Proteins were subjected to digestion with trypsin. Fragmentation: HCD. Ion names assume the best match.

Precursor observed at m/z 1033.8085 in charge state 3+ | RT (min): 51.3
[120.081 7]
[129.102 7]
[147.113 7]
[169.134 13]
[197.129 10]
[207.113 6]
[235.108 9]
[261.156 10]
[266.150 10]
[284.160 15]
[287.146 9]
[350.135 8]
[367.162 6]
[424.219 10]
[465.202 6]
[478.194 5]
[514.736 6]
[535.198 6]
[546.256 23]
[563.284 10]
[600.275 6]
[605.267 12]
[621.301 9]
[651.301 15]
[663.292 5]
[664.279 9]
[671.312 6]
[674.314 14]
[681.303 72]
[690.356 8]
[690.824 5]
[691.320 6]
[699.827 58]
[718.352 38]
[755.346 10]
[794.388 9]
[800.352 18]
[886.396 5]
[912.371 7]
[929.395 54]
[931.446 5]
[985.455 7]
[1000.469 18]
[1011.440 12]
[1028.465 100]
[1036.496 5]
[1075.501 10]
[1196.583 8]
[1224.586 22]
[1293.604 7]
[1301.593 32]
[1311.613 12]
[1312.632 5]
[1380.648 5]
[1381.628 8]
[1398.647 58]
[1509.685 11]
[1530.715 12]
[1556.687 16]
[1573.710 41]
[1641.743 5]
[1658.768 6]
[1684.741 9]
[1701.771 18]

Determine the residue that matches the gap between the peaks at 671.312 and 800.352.
The step is 129.040; glutamate (E) has residue mass 129.043 and matches it.

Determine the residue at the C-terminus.
The residue is lysine (K).

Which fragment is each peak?
120.081 [F immonium], 129.102 [y1-H2O], 147.113 [y1], 169.134 [internal-VP-CO], 197.129 [internal-VP], 207.113 [internal-SF-CO], 235.108 [internal-SF], 261.156 [y2], 266.150 [internal-PVS-H2O], 284.160 [internal-PVS], 287.146 [b2], 350.135 [internal-SFD], 424.219 [y3], 465.202 [b8++], 478.194 [internal-SFDQ], 514.736 [b9++], 535.198 [internal-PC[+57.0215]YN], 546.256 [internal-PVSFD], 600.275 [b5], 605.267 [internal-PPEGSH], 621.301 [internal-PEGSHL], 651.301 [y11++], 664.279 [y5-NH3], 671.312 [b6], 674.314 [internal-PVSFDQ], 681.303 [y5], 690.824 [y12-H2O++], 691.320 [y12-NH3++], 699.827 [y12++], 755.346 [y13-NH3++], 794.388 [y6], 800.352 [b7], 886.396 [y15-NH3++], 912.371 [b8-NH3], 929.395 [b8], 931.446 [y7], 1000.469 [y8-H2O], 1011.440 [b9-NH3], 1028.465 [b9], 1075.501 [y9], 1196.583 [a11], 1224.586 [b11], 1293.604 [b12-H2O], 1301.593 [y11], 1311.613 [b12], 1380.648 [y12-H2O], 1381.628 [y12-NH3], 1398.647 [y12], 1509.685 [y13-NH3], 1556.687 [b14-NH3], 1573.710 [b14], 1641.743 [y14], 1684.741 [b15-NH3], 1701.771 [b15]

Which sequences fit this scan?
[+43.0058]-SRPSEAEEVPVSFDQPPEGSHLPC[+57.0215]YNK [secure]

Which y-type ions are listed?
y1, y2, y3, y5, y6, y7, y9, y11, y12 and y14.

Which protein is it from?
CapZ-interacting protein (RCSD1, Q6JBY9), residues 132 to 158.

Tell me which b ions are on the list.
b2, b5, b6, b7, b8, b9, b11, b12, b14 and b15.